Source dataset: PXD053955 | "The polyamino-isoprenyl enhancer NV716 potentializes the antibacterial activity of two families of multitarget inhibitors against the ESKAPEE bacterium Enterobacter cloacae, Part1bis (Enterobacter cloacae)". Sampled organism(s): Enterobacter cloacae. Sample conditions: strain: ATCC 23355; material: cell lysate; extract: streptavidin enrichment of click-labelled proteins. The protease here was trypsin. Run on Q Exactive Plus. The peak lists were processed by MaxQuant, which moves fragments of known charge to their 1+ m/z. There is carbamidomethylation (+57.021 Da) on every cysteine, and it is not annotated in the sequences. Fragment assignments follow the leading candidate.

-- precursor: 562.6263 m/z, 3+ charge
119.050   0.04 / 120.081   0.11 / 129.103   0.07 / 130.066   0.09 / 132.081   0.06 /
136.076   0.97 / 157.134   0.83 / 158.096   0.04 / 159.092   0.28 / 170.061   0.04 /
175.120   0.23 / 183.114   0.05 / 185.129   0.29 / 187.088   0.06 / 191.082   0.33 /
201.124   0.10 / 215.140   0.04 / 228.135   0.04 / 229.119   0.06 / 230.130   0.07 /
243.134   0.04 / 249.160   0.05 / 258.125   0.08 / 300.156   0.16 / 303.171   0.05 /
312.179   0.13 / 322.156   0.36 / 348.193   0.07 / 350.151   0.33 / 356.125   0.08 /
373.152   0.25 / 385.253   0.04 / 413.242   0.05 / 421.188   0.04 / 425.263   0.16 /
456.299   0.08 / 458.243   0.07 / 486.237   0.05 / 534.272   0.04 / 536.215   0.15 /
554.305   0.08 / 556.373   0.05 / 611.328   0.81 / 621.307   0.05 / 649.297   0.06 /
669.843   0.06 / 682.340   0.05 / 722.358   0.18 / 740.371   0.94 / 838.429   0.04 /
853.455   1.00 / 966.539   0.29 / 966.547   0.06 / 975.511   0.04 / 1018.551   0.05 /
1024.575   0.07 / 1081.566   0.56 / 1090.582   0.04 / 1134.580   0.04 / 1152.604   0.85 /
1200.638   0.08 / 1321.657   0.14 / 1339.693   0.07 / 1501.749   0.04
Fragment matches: imm Y = 136.076 | a2 = 157.134 | imm W = 159.092 | y1 = 175.120 | b2 = 185.129 | internal DI-CO = 201.124 | internal LE-CO = 215.140 | internal DI = 229.119 | internal WA-CO = 230.130 | internal LE = 243.134 | internal WA = 258.125 | internal ADI = 300.156 | y2 = 312.179 | internal YW-CO = 322.156 | b3 = 348.193 | internal YW = 350.151 | internal WAD = 373.152 | internal ADIL = 413.242 | internal YWA = 421.188 | y3 = 425.263 | internal WADI = 486.237 | b4 = 534.272 | internal YWAD = 536.215 | y4 = 554.305 | y5 = 611.328 | y11 2+ = 669.843 | y6-H2O = 722.358 | y6 = 740.371 | y7 = 853.455 | y8 = 966.539 | y9 = 1081.566 | y10 = 1152.604 | y11-NH3 = 1321.657 | y12 = 1501.749
Sequence: ALYWADILEGEIHR [0.99]
Formula: C78H116N20O22; Calculated mass: 1684.8573 Da; Mass error: -0.1 ppm; Stretches of unproven order: A1-L2